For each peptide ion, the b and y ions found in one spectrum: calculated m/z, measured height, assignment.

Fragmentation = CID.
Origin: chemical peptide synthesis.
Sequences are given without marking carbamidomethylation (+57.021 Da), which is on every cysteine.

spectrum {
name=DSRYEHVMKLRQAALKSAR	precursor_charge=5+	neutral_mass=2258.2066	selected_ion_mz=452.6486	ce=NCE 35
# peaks
mz 154.433 abund 1 "y4+++"
mz 167.098 abund 6 "y3++"
mz 175.119 abund 20 "y1"
mz 180.087 abund 1 "b3++"
mz 192.127 abund 1 "y5+++"
mz 203.066 abund 5 "b2"
mz 215.806 abund 1 "y6+++"
mz 231.145 abund 6 "y4++"
mz 246.156 abund 11 "y2"
mz 282.171 abund 1 "y8+++"
mz 287.687 abund 2 "y5++"
mz 296.472 abund 1 "b7+++"
mz 323.206 abund 6 "y6++"
mz 326.140 abund 3 "b5++"
mz 333.188 abund 67 "y3"
mz 334.205 abund 19 "y9+++"
mz 340.152 abund 2 "b8+++"
mz 359.167 abund 6 "b3"
mz 371.900 abund 5 "y10+++"
mz 382.850 abund 1 "b9+++"
mz 394.670 abund 47 "b6++"
mz 422.754 abund 21 "y8++"
mz 444.204 abund 56 "b7++"
mz 458.278 abund 15 "y12+++"
mz 461.283 abund 18 "y4"
mz 491.301 abund 100 "y13+++"
mz 500.804 abund 11 "y9++"
mz 515.265 abund 26 "b12+++"
mz 522.231 abund 41 "b4"
mz 536.987 abund 78 "y14+++"
mz 538.944 abund 7 "b13+++"
mz 557.346 abund 34 "y10++"
mz 562.623 abund 61 "b14+++"
mz 573.772 abund 4 "b9++"
mz 574.367 abund 23 "y5"
mz 580.002 abund 7 "y15+++"
mz 600.318 abund 87 "b15+++"
mz 621.394 abund 19 "y11++"
mz 630.314 abund 7 "b10++"
mz 634.356 abund 4 "y16+++"
mz 643.016 abund 16 "b16+++"
mz 645.404 abund 4 "y6"
mz 651.273 abund 17 "b5"
mz 672.027 abund 1 "b17+++"
mz 686.914 abund 7 "y12++"
mz 695.706 abund 1 "b18+++"
mz 708.364 abund 1 "b11++"
mz 715.401 abund 1 "y18+++"
mz 736.448 abund 3 "y13++"
mz 772.394 abund 1 "b12++"
mz 788.332 abund 10 "b6"
mz 807.912 abund 1 "b13++"
mz 843.431 abund 20 "b14++"
mz 844.500 abund 10 "y8"
mz 869.499 abund 1 "y15++"
mz 887.401 abund 1 "b7"
mz 899.973 abund 4 "b15++"
mz 1000.601 abund 1 "y9"
mz 1018.441 abund 1 "b8"
mz 1113.685 abund 1 "y10"
}

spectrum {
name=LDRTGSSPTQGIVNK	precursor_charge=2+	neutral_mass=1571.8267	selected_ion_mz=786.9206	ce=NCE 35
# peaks
mz 229.118 abund 1 "b2"
mz 261.156 abund 23 "y2"
mz 359.180 abund 2 "b7++"
mz 360.224 abund 28 "y3"
mz 380.222 abund 1 "y7++"
mz 385.219 abund 10 "b3"
mz 458.230 abund 35 "b9++"
mz 472.264 abund 2 "y9++"
mz 473.308 abund 6 "y4"
mz 486.267 abund 6 "b4"
mz 522.259 abund 4 "b10++"
mz 530.330 abund 26 "y5"
mz 543.289 abund 18 "b5"
mz 544.291 abund 5 "y11++"
mz 550.770 abund 15 "b11++"
mz 594.815 abund 3 "y12++"
mz 607.312 abund 17 "b12++"
mz 630.321 abund 20 "b6"
mz 656.846 abund 8 "b13++"
mz 658.388 abund 11 "y6"
mz 672.865 abund 100 "y13++"
mz 713.868 abund 10 "b14++"
mz 717.353 abund 37 "b7"
mz 730.379 abund 10 "y14++"
mz 759.436 abund 19 "y7"
mz 814.405 abund 3 "b8"
mz 856.489 abund 32 "y8"
mz 915.453 abund 23 "b9"
mz 943.521 abund 16 "y9"
mz 1030.553 abund 18 "y10"
mz 1043.512 abund 42 "b10"
mz 1087.574 abund 9 "y11"
mz 1100.533 abund 28 "b11"
mz 1188.622 abund 10 "y12"
mz 1213.617 abund 81 "b12"
mz 1312.686 abund 83 "b13"
mz 1344.723 abund 1 "y13"
mz 1426.729 abund 19 "b14"
}

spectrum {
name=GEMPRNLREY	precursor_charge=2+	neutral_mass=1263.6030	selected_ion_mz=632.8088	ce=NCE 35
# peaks
mz 182.081 abund 1 "y1"
mz 187.071 abund 1 "b2"
mz 286.136 abund 1 "b5++"
mz 311.124 abund 1 "y2"
mz 318.112 abund 1 "b3"
mz 343.158 abund 1 "b6++"
mz 399.700 abund 1 "b7++"
mz 415.165 abund 1 "b4"
mz 425.730 abund 1 "y6++"
mz 467.225 abund 1 "y3"
mz 474.257 abund 8 "y7++"
mz 477.751 abund 13 "b8++"
mz 539.777 abund 100 "y8++"
mz 542.272 abund 15 "b9++"
mz 571.266 abund 2 "b5"
mz 580.309 abund 3 "y4"
mz 604.298 abund 3 "y9++"
mz 685.309 abund 2 "b6"
mz 694.352 abund 5 "y5"
mz 798.393 abund 2 "b7"
mz 850.453 abund 1 "y6"
mz 947.506 abund 1 "y7"
mz 954.494 abund 1 "b8"
mz 1078.546 abund 1 "y8"
mz 1083.536 abund 1 "b9"
}